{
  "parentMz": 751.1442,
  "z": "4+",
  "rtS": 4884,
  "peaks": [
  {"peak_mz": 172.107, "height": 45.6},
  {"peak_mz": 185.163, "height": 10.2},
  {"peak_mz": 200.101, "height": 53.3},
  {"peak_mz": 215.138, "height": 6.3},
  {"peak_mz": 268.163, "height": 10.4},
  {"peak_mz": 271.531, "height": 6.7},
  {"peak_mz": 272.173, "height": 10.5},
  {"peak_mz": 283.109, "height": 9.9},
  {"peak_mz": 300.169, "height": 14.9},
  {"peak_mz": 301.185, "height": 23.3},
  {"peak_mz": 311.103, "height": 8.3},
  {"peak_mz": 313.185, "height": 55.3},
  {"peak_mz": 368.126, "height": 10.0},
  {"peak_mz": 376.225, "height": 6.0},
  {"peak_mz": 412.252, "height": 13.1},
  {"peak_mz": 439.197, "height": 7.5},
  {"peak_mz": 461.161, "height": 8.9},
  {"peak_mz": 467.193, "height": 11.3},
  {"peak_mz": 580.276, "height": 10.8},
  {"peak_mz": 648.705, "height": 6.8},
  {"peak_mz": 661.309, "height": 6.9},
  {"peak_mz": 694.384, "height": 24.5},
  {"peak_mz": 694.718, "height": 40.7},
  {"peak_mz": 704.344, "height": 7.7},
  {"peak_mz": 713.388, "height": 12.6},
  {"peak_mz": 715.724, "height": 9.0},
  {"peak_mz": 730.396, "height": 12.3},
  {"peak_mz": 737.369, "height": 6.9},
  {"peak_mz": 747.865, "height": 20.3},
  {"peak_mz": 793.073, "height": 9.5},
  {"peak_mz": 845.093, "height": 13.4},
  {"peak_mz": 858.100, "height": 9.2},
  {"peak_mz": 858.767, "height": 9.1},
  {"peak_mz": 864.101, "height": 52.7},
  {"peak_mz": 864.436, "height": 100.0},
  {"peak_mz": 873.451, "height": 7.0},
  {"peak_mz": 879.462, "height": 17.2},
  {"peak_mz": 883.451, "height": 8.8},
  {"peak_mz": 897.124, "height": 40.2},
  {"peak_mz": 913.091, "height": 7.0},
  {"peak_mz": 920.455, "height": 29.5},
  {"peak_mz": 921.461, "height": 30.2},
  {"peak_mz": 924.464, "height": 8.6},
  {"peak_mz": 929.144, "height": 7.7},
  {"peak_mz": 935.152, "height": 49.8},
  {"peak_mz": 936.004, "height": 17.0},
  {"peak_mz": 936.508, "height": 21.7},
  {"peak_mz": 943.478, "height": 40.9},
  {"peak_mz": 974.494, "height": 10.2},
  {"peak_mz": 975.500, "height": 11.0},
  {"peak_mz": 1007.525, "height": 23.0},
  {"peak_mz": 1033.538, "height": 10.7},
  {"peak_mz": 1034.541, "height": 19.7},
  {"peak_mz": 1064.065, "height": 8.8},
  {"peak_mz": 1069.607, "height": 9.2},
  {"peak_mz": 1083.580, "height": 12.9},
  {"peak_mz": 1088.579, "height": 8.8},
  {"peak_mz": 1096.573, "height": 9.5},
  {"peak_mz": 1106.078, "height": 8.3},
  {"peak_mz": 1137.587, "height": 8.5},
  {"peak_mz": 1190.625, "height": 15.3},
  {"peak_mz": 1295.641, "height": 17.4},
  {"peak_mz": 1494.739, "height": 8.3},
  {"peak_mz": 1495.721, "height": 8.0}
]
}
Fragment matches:
ion	m/z
a2	172.107
b2	200.101
b3	313.185
b4	412.252
y13²⁺	747.865
y23³⁺	845.093
y24³⁺	864.101
y24³⁺ M+1	864.436
y25³⁺	897.124
y8	924.464
y18²⁺	1007.525
y19²⁺	1064.065
b11-H2O	1083.580
y20²⁺	1137.587
y24²⁺	1295.641
y13	1494.739
Rank 1: [+57.0215]-AALVGGTTM[+15.9949]IIGHVLPDKETSLVDAYEK
Confidence in the match: very weak, 35%

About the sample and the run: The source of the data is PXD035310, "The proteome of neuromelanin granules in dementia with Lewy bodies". The sample was taken from Homo sapiens. Exploratory study of the proteome of neuromelanin granules and the surrounding substantia nigra tissue, isolated by laser microdissection from post-mortem brains of dementia with Lewy bodies cases and healthy controls. Global label-free data-dependent proteomics was validated by targeted parallel reaction monitoring. Digestion enzyme: trypsin. Note that the data were acquired on Orbitrap Fusion Lumos with HCD fragmentation.